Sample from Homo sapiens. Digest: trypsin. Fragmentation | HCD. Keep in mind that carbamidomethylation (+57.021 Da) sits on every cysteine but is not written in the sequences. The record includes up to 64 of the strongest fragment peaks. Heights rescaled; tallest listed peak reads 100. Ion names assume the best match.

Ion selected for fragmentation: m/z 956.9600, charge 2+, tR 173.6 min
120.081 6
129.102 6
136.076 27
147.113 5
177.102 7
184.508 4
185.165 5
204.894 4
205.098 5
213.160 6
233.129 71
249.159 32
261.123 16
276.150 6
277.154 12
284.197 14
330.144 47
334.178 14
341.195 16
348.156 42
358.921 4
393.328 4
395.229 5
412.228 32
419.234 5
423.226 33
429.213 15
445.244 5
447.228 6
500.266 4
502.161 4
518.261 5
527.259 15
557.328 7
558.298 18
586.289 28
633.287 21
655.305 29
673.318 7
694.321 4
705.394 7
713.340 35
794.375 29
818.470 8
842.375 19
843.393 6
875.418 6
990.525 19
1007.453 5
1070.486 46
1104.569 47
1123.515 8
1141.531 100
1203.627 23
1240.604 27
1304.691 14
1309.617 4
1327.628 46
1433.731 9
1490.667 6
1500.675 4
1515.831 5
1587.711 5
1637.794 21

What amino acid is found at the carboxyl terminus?
Lysine, i.e. K.

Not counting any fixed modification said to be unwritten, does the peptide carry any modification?
Yes. Modification list: cyclisation to pyroglutamate on the N-terminus.

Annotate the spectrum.
147.113	y1 +K
341.195	y3 +GH
412.228	y4 +A
527.259	y5 +D
713.340	y6 +W
842.375	y7 +E
1070.486	y9 +DL
1141.531	y10 +A
1240.604	y11 +V
1327.628	y12 +S
794.375	y14^2 +PY
423.226	b4
586.289	b5 +Y
673.318	b6 +S
129.102	y1-H2O
1123.515	y10-H2O
1309.617	y12-H2O
655.305	b6-H2O
395.229	a4
233.129	int. PY-CO
261.123	int. PY
330.144	int. PYS-H2O
348.156	int. PYS
429.213	int. LEW
447.228	int. PYSV
518.261	int. PYSVA
633.287	int. PYSVAD
136.076	imm. Y

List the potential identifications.
(-17.03)-QTLPYSVADLEWDAGHK 99%

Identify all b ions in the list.
b4, b5 and b6.